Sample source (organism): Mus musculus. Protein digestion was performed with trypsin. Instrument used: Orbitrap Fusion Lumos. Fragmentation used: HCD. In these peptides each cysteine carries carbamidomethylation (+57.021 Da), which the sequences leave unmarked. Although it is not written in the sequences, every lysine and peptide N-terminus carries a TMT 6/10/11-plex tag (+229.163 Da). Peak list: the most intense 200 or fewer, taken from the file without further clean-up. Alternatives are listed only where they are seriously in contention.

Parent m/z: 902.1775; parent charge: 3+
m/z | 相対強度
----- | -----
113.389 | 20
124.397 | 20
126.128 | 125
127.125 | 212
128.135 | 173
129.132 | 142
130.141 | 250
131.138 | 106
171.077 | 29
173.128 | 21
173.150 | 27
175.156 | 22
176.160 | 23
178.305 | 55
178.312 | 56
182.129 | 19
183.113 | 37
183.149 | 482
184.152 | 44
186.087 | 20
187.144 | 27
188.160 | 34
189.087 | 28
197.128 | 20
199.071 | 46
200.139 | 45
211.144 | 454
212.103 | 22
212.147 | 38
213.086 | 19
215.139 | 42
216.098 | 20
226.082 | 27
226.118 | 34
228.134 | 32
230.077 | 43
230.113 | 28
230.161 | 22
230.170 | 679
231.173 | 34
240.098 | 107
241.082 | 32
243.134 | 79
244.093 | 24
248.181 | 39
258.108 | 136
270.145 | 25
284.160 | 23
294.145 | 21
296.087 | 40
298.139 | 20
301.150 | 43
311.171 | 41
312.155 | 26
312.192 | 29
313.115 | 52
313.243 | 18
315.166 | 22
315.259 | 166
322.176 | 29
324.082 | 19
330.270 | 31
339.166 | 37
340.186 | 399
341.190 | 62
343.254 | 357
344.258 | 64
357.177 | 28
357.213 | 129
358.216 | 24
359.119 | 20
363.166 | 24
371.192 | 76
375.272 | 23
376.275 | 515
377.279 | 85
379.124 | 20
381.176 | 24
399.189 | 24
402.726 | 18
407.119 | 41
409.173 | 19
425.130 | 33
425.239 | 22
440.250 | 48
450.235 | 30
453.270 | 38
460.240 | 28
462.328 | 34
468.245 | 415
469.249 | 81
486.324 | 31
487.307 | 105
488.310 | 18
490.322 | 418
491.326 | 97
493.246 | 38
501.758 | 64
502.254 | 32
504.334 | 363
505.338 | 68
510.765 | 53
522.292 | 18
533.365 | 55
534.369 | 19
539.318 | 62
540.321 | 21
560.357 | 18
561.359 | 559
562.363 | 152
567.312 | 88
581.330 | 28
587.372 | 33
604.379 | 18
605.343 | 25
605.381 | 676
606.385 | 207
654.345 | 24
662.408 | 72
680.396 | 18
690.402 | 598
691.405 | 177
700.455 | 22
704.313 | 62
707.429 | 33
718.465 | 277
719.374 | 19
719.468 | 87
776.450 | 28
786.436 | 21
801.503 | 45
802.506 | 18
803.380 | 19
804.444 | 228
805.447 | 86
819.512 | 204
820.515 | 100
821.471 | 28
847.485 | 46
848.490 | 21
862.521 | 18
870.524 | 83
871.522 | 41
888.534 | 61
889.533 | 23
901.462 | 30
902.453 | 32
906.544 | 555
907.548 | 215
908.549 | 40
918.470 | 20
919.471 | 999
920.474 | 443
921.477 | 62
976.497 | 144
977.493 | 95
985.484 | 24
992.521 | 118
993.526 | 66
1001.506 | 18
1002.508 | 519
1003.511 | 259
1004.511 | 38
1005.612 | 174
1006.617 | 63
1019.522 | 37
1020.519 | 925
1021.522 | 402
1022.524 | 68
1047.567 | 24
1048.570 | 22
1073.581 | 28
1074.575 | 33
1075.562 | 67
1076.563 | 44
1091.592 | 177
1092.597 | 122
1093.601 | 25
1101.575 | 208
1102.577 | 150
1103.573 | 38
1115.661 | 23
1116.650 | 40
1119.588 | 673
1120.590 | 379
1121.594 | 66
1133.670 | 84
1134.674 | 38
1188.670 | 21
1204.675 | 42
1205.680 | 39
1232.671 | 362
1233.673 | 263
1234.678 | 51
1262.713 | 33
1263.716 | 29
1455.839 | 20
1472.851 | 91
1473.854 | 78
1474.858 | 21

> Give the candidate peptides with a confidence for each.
{"IFAENDTVIPLEQVSTLTQK": 0.99}

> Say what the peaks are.
b6+ (919.471) | b7+ (1020.519) | intact tag (230.170) | y3+ (605.381) | b8+ (1119.588) | b4+ (690.402) | b3+ (561.359) | y6+ (906.544) | b7-H2O+ (1002.508) | y1+ (376.275) | internal-IP-CO (183.149) | internal-IP (211.144) | b6+ iso1 (920.474) | b2+ (490.322) | internal-PLEQ (468.245) | b7+ iso1 (1021.522) | internal-PLE (340.186) | b8+ iso1 (1120.590) | y2+ (504.334) | b9+ (1232.671) | b1+ (343.254) | y4+ (718.465) | b9+ iso1 (1233.673) | b7-H2O+ iso1 (1003.511) | reporter (130.141) | b5+ (804.444) | y6+ iso1 (907.548) | reporter (127.125) | b8-H2O+ (1101.575) | y3+ iso1 (606.385) | y5+ (819.512) | a8+ (1091.592) | b4+ iso1 (691.405) | y7+ (1005.612) | reporter (128.135) | a1+ (315.259) | b3+ iso1 (562.363) | b8-H2O+ iso1 (1102.577) | reporter (129.132) | internal-EQ (258.108) | reporter (126.128) | a8+ iso1 (1092.597) | a7+ (992.521) | internal-EQ-H2O (240.098) | reporter (131.138) | y2-NH3+ (487.307) | y5+ iso1 (820.515) | b2+ iso1 (491.326) | y11+ (1472.851) | internal-PLEQV (567.312) | y4+ iso1 (719.468) | b5+ iso1 (805.447) | y1+ iso1 (377.279) | y8+ (1133.670) | internal-PLEQ iso1 (469.249) | internal-LE (243.134) | y11+ iso1 (1473.854) | internal-LEQ (371.192) | a4+ (662.408) | y2+ iso1 (505.338) | b7+ iso2 (1022.524) | a7+ iso1 (993.526) | b8+ iso2 (1121.594) | b1+ iso1 (344.258) | y7+ iso1 (1006.617) | b6+ iso2 (921.477) | internal-PLE iso1 (341.190) | y6-H2O+ (888.534) | a3+ (533.365) | b9+ iso2 (1234.678) | y5-H2O+ (801.503) | internal-QV-CO (200.139) | internal-IP-CO iso1 (184.152) | internal-ND (230.077) | a9+ (1204.675) | internal-TL (215.139) | y8-NH3+ (1116.650) | y6+ iso2 (908.549) | a9+ iso1 (1205.680) | b7-H2O+ iso2 (1004.511) | internal-IPLE (453.270) | internal-IP iso1 (212.147) | y8+ iso1 (1134.674) | b8-H2O+ iso2 (1103.573) | internal-EQV-H2O (339.166) | a2+ (462.328) | intact tag iso1 (231.173) | y9+ (1262.713) | y3-H2O+ (587.372) | internal-QV (228.134) | y2-H2O+ (486.324) | y9+ iso1 (1263.716) | internal-ST-H2O (171.077) | internal-PLE-H2O (322.176) | a5+ (776.450) | internal-ST (189.087) | internal-TQ (230.113) | internal-EQV (357.177) | internal-TL-CO (187.144) | internal-EN-H2O (226.082) | a8+ iso2 (1093.601) | internal-EN (244.093) | internal-PLEQVS (654.345) | y6-H2O+ iso1 (889.533) | y8-H2O+ (1115.661) | internal-QVS (315.166) | y4-H2O+ (700.455) | internal-TQ-H2O (212.103) | b5-H2O+ (786.436) | y11+ iso2 (1474.858) | internal-END (359.119) | internal-TL-H2O (197.128) | internal-EN-CO (216.098) | a3+ iso1 (534.369) | y5-H2O+ iso1 (802.506) | y2-NH3+ iso1 (488.310)

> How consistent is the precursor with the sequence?
From the calculated m/z, 902.1773, an error of +0.2 ppm follows.